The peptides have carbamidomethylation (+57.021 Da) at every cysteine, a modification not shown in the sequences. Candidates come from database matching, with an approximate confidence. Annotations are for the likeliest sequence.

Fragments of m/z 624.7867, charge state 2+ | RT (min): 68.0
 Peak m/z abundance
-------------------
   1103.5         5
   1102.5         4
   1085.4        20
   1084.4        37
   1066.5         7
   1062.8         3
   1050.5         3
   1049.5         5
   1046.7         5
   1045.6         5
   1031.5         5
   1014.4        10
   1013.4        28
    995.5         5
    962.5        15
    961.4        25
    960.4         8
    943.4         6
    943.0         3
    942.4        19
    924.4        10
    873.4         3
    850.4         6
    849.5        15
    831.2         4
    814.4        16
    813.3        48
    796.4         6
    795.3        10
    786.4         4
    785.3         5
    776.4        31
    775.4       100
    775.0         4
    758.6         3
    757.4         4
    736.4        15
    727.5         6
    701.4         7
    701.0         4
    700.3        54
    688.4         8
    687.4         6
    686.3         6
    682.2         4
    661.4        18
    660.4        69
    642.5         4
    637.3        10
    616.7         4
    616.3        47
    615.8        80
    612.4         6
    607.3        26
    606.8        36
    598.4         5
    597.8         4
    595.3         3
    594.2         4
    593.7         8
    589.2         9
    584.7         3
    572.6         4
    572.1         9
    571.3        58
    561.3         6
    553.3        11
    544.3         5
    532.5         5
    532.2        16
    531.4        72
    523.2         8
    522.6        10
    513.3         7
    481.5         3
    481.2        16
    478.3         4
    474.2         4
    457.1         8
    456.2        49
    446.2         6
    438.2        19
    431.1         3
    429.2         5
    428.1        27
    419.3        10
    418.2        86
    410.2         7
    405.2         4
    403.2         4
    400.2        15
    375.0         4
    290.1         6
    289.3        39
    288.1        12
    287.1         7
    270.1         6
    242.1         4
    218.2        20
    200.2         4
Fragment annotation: {"y2 +AK": 218.2, "y3 +A": 289.3, "y4 +E": 418.2, "y5 +I": 531.4, "y6 +E": 660.4, "y7 +D": 775.4, "y8 +W": 961.4, "y8²⁺": 481.2, "b3 +EGT": 288.1, "b4 +W": 474.2, "b5 +D": 589.2, "b8 +EIE": 960.4, "b9 +A": 1031.5, "y2-H2O": 200.2, "y4-H2O": 400.2, "y5-H2O": 513.3, "y7-H2O": 757.4, "y9-NH3": 1045.6, "b3-H2O": 270.1, "b4-H2O": 456.2, "b5-H2O": 571.3, "b6-H2O": 700.3, "b7-H2O": 813.3, "b8-H2O": 942.4, "b9-H2O": 1013.4, "b10-H2O": 1084.4, "a4": 446.2, "precursor-H2O²⁺": 615.8, "y4 isotope": 419.3, "b4-H2O isotope": 457.1, "b5-H2O isotope": 572.1, "y6 isotope": 661.4, "y7 isotope": 776.4, "b7-H2O isotope": 814.4, "y8 isotope": 962.5, "b9-H2O isotope": 1014.4, "b10-H2O isotope": 1085.4}
Peptide candidates:
1) EGTWDEIEAAK 99%
Calculated mass: 1247.5670 Da
Precursor error: -6.5 ppm
Explained intensity: 67%
Cleavages seen: 7 of 10
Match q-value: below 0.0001
Protein's organism: Prymnesium parvum
Measured neutral mass: 1247.559 Da

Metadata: Origin (species): Prymnesium parvum. The sample: strain: 12B1; material: lyophilized cell pellet; extract: tryptic peptides (urea/SDS lysate). Digestion of the proteins employed trypsin. The measurements used Orbitrap Fusion as the mass spectrometer and CID for fragmentation. MS2 resolution: low (0.5 m/z tolerance).